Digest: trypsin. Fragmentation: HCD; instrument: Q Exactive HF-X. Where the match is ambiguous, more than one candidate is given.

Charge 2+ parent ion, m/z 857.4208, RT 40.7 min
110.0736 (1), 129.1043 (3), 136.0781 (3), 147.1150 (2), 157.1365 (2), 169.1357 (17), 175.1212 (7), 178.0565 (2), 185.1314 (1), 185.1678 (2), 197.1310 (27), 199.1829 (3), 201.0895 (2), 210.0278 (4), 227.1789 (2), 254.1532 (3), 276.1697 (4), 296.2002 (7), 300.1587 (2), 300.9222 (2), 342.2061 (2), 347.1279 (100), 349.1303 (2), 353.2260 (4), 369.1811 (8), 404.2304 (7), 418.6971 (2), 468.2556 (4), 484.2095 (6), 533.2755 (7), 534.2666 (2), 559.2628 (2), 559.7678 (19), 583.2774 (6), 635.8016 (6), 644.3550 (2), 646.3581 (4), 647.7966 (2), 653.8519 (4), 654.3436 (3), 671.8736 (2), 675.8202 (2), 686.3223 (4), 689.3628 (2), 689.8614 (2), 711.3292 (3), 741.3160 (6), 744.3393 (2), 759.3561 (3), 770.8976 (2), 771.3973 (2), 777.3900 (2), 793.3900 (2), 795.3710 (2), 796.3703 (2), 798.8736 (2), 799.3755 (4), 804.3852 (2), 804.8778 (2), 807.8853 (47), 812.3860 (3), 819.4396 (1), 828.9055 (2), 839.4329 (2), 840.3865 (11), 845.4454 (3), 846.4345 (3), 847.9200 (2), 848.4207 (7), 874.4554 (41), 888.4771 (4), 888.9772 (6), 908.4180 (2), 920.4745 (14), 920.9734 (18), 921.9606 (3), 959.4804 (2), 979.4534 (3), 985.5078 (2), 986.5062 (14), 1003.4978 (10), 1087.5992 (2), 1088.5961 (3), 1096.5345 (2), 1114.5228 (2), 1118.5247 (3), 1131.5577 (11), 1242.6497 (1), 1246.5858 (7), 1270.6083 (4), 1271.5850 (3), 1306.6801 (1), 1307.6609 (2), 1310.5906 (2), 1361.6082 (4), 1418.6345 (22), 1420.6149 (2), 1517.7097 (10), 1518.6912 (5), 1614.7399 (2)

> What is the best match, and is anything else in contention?
VPVGDDQEPMLEQTR
Confidence: high, 99%
Close rivals: none

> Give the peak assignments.
807.8853: y14++; 874.4554: y7; 197.1310: b2; 1418.6345: y12; 169.1357: a2; 1131.5577: y9; 840.3865: b8; 1003.4978: y8; 1517.7097: y13; 369.1811: internal-PVGD; 848.4207: parent-H2O++; 404.2304: y3; 175.1212: y1; 296.2002: b3; 533.2755: y4; 1246.5858: y10; 484.2095: internal-PVGDD; 583.2774: b6; 799.3755: y14-NH3++; 646.3581: y5; 468.2556: b5; 276.1697: y2; 1361.6082: y11; 353.2260: b4; 711.3292: b7; 812.3860: a8; 759.3561: y13++; 254.1532: internal-PVG; 798.8736: y14-H2O++; 1114.5228: y9-NH3; 777.3900: y6; 1614.7399: y14; 1310.5906: b12

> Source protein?
Tryptophan--tRNA ligase (trpS, A0AB35G172, Leuconostoc gelidum), residues 149 to 163; number of other genes with the same peptide: 1.